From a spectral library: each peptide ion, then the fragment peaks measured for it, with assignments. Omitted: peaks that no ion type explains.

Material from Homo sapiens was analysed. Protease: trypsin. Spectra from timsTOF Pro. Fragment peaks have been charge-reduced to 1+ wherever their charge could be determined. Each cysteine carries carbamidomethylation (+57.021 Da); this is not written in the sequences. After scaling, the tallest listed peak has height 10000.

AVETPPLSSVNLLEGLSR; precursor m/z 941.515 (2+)
> 300.153 (320) [b3]
> 328.149 (191) [ETP internal]
> 383.189 (268) [b4-H2O]
> 401.198 (350) [b4]
> 498.253 (298) [b5]
> 561.294 (267) [y5]
> 674.384 (463) [y6]
> 692.897 (164) [y13(2+)]
> 708.394 (370) [b7]
> 847.452 (218) [y16-H2O(2+)]
> 856.459 (244) [y16(2+)]
> 901.512 (329) [y8]
> 1000.591 (157) [y9]
> 1087.607 (188) [y10]
> 1174.664 (186) [y11]
> 1384.788 (201) [y13]
> 1481.838 (10000) [y14]
> 1582.887 (1180) [y15]
Probability: 0.99